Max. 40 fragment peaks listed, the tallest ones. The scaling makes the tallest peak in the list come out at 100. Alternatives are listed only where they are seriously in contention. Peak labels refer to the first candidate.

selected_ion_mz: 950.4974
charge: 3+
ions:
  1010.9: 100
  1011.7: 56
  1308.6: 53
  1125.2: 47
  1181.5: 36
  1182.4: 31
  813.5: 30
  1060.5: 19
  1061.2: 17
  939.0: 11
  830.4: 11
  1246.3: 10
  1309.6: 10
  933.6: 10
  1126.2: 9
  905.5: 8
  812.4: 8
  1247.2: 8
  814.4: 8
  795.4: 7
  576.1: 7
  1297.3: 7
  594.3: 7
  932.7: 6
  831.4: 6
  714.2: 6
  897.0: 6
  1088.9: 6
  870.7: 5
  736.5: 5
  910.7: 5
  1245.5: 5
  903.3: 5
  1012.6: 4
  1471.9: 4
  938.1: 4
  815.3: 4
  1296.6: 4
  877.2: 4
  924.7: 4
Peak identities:
- y14^2, 813.5
- y16^2, 905.5
- y18^2, 1010.9
- y19^2, 1060.5
- y21^2, 1181.5
- b8, 830.4
- b7-NH3, 714.2
- b8-H2O, 812.4
- b8 iso1, 831.4
Proposed peptide: SGNTELEVPIAIRPTSETVMYPVFAK
Probability correct: 0.90
Runners-up: none
Modifications: none
Error: +0.8 ppm
Protein's organism: Ceratopteris richardii
Measured neutral mass: 2848.470 Da
Order not fixed by the main ion series: S1-E5, L6-E7, P9-I10, A11-I12, R13-K26

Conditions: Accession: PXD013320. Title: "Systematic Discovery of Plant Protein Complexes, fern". The sample was taken from Ceratopteris richardii. Sample conditions: run type: fraction series; material: frond extract; extract: native extract, size exclusion chromatography. For digestion, trypsin was used. The mass spectrometer used for acquisition was Orbitrap Fusion. Fragment masses are of low resolution, good to about 0.5 m/z.